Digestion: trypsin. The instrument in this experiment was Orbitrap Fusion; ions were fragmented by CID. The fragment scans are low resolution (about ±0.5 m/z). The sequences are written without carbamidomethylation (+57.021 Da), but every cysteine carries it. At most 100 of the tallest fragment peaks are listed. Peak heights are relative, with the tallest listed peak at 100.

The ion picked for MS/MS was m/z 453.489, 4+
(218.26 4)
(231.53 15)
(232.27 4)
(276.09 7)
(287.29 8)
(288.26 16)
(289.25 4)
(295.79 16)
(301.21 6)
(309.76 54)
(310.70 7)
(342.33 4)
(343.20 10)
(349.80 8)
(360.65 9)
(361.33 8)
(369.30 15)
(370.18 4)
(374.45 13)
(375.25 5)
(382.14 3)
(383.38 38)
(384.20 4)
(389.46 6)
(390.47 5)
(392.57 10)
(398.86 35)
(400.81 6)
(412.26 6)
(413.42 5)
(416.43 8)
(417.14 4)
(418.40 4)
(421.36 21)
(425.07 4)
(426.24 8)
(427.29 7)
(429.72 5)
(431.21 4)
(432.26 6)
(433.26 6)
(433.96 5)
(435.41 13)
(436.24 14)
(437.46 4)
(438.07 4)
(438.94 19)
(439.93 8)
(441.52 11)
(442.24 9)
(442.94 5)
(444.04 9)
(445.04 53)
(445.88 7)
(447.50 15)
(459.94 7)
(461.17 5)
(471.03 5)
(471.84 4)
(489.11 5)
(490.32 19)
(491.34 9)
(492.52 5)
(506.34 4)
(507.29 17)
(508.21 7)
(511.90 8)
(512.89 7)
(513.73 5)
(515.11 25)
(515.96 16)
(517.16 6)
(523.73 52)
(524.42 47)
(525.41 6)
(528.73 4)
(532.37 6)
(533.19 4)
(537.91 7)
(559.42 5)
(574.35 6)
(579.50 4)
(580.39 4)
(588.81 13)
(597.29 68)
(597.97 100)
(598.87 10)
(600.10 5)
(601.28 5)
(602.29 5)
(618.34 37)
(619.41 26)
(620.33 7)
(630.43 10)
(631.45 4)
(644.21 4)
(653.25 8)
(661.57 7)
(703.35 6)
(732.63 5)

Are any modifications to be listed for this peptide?
No.

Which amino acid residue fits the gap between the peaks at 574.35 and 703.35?
With a residue mass of 129.04, glutamate (E) matches the gap of 129.00.

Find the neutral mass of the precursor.
By the relation M = (m/z − 1.00728) × 4, M is 1809.927 Da.

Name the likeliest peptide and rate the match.
ARDFQFQSKELNEAK
P(correct): 0.99
Lower-ranked matches: nothing close

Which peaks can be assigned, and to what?
b(5) 2+: 309.76
b(3): 343.20
b(6) 2+: 383.38
y(10) 3+: 398.86
y(11) 3+: 441.52
b(7) 2+: 447.50
b(4): 490.32
y(9) 2+: 523.73
y(5): 574.35
y(10) 2+: 597.29
b(5): 618.34
y(6): 703.35

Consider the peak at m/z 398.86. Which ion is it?
The peak at m/z 398.86 comes from y(10) 3+, that is, the last 10 residues (FQSKELNEAK), charge 3+.

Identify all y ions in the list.
y5, y6, y9, y10 and y11.

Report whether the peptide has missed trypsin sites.
2 in total, after R2 and K9.